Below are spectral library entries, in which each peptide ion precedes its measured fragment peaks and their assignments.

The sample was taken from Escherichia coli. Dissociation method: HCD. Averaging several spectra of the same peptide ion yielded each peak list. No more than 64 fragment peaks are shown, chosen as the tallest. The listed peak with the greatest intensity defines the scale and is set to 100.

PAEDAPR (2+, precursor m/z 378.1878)
[110.070 14]
[129.101 11]
[141.100 44] [a2+]
[147.111 15]
[158.092 10] [y1-NH3+]
[169.096 21] [b2+]
[175.117 36] [y1+]
[178.308 34]
[178.327 38]
[203.116 76]
[251.118 94]
[255.143 38] [y2-NH3+]
[343.205 65] [y3+]
[514.294 26]
[587.272 52] [y5+]
[658.309 100] [y6+]
Conf.: 99%